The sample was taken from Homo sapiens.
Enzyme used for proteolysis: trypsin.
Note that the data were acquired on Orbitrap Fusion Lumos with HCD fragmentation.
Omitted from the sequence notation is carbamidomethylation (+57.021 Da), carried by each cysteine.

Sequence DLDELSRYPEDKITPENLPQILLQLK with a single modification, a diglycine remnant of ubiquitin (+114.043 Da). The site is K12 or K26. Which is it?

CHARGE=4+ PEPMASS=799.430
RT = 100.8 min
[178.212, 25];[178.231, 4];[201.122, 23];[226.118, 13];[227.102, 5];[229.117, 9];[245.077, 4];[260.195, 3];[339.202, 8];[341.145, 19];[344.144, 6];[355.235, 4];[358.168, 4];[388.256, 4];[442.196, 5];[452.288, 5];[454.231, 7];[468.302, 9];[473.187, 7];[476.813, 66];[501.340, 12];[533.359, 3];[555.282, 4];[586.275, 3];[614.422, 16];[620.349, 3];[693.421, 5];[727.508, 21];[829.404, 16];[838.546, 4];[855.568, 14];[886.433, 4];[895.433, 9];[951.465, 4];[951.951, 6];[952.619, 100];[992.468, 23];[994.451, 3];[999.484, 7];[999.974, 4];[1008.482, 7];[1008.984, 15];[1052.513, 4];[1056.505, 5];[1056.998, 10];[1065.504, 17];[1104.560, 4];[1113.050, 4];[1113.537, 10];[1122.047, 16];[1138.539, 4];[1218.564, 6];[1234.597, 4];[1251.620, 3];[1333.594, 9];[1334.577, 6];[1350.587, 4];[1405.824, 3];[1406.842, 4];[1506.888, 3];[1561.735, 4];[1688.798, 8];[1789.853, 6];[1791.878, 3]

What is seen for y8²⁺ at 476.813, y6 at 727.508 and y8 at 952.619 fits K12 and does not fit K26. The modification is located at K12, i.e. DLDELSRYPEDK[GG]ITPENLPQILLQLK.

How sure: almost certain
Annotation: 201.122 -> a2, 226.118 -> internal-PQ, 227.102 -> internal-PE, 229.117 -> b2, 245.077 -> internal-DE, 260.195 -> y2, 339.202 -> internal-LPQ, 341.145 -> internal-PEN, 344.144 -> b3, 355.235 -> internal-QIL, 388.256 -> y3, 442.196 -> internal-TPEN, 452.288 -> internal-LPQI, 454.231 -> internal-PENL, 468.302 -> y8-NH3²⁺, 473.187 -> b4, 476.813 -> y8²⁺, 501.340 -> y4, 533.359 -> y9²⁺, 586.275 -> b5, 614.422 -> y5, 727.508 -> y6, 829.404 -> b7, 838.546 -> y7-NH3, 855.568 -> y7, 886.433 -> b14-H2O²⁺, 895.433 -> b14²⁺, 952.619 -> y8, 992.468 -> b8, 999.484 -> b16-H2O²⁺, 999.974 -> b16-NH3²⁺, 1008.482 -> b16²⁺, 1008.984 -> b16²⁺ 13C, 1056.505 -> b17-H2O²⁺, 1056.998 -> b17-NH3²⁺, 1065.504 -> b17²⁺, 1113.050 -> b18-H2O²⁺, 1113.537 -> b18-NH3²⁺, 1122.047 -> b18²⁺, 1218.564 -> b10, 1234.597 -> b20²⁺, 1333.594 -> b11, 1506.888 -> y13, 1688.798 -> b13, 1789.853 -> b14